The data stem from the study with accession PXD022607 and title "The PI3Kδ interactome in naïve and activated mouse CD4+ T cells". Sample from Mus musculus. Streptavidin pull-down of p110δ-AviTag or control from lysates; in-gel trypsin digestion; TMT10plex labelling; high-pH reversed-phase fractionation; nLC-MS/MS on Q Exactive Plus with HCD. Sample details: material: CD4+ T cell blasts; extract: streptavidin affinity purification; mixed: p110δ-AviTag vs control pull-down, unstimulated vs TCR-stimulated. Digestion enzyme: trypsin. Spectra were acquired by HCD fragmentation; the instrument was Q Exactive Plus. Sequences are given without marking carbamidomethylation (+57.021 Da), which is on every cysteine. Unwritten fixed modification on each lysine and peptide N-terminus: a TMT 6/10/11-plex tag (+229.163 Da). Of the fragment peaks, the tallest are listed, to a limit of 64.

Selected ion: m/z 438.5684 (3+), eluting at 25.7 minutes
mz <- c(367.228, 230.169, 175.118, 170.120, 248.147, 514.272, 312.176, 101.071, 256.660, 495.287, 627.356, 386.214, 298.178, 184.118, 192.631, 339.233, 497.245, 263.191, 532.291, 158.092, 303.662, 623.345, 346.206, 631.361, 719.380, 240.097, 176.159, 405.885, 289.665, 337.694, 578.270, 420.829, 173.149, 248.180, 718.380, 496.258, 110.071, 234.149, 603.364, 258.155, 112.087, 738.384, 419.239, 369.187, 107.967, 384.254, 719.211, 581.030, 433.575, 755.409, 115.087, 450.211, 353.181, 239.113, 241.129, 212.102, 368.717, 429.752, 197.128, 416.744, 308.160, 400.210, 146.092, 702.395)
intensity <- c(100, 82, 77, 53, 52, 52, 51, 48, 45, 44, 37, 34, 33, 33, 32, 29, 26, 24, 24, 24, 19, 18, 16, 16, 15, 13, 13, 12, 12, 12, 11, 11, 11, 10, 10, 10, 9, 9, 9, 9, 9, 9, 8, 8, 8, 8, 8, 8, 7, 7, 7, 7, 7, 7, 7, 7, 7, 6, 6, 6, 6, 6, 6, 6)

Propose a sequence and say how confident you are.
#1 HQQLQQM(+15.99)R (confidence 0.99)

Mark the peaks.
Imm-Q 101.071 | Imm-H 110.071 | Imm-R-NH3 112.087 | y1-NH3 158.092 | y1 175.118 | b1++ 184.118 | tag ion 230.169 | b2++ 248.147 | y2-CH4SO 258.155 | b3-NH3++ 303.662 | b3++ 312.176 | a1 339.233 | b1 367.228 | b4++ 368.717 | y3-CH4SO 386.214 | y3 450.211 | b2 495.287 | y4-CH4SO 514.272 | y4 578.270 | b3 623.345 | y5-CH4SO 627.356 | y6-CH4SO 755.409

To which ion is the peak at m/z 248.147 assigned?
The peak at m/z 248.147 belongs to b2++, i.e. the first 2 residues (HQ), charge 2+.

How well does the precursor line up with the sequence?
The expected m/z is 438.5697, making the error -3.0 ppm.

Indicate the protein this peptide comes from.
E3 ubiquitin-protein ligase TRIM33 (Trim33, Q99PP7), residues 544 to 551.